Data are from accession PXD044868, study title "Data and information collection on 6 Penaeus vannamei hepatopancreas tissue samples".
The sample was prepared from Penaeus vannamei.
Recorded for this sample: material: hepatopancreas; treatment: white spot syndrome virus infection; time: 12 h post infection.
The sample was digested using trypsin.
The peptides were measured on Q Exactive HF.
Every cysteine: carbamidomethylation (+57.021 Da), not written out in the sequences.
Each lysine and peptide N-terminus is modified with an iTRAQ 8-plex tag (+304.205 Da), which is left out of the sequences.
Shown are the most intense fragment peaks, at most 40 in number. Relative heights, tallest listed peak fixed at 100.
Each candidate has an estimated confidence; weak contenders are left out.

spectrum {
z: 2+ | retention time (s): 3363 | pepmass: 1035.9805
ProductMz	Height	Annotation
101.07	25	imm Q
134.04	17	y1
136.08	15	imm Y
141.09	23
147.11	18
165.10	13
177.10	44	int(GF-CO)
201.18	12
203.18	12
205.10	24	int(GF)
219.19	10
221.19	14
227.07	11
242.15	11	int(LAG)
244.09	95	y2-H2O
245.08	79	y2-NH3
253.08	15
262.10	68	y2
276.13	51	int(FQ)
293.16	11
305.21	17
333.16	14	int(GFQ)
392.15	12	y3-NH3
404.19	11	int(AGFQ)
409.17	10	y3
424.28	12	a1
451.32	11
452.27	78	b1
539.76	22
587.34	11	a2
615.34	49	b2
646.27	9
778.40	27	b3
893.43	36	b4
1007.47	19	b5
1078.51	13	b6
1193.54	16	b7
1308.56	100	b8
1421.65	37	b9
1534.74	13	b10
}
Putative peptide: FYYDNADDLLAGFQD [secure, 99%]
Mods: only the fixed ones; Bond coverage: 13 of 14; Source protein: DUF885 domain-containing protein (C7M84_006195, A0A423TFI1); Taxon: Penaeus vannamei; Measured neutral mass: 2069.946 Da